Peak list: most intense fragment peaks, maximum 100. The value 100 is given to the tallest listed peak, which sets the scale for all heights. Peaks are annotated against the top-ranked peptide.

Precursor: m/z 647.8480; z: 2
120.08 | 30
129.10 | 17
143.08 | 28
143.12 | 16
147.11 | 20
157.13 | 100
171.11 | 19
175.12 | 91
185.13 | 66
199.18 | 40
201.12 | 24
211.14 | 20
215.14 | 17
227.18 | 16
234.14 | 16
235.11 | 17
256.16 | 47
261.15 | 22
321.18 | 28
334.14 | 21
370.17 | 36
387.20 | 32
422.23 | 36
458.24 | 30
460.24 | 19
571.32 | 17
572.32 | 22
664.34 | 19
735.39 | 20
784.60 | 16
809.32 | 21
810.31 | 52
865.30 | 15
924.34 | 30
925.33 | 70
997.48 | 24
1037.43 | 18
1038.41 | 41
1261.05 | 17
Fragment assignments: 120.08 -> F immonium; 129.10 -> y1-H2O; 147.11 -> y1; 157.13 -> a2; 185.13 -> b2; 234.14 -> y2; 321.18 -> y3; 334.14 -> internal DFA; 422.23 -> y4; 735.39 -> y7; 997.48 -> y9
Ranked matches:
1) ALLDFAEITSSK	99%
Modified residues: none | Chemical formula: C58H95N13O20 | Calculated monoisotopic mass: 1293.6816 Da | Precursor mass error: -0.1 ppm | Share of listed intensity explained: 32% | Bond coverage: 7 of 11 | Species: Proteus mirabilis | Measured neutral mass: 1293.681 Da

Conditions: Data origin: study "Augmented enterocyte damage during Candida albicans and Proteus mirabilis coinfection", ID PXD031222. The study's record names Candida albicans and Proteus mirabilis HI4320. Conditions of this sample: strain: HI4320; medium: KBM cell culture medium; treatment: none (unconditioned medium); time: 5 h. The enzyme used for digestion was trypsin. Spectra from Q Exactive HF.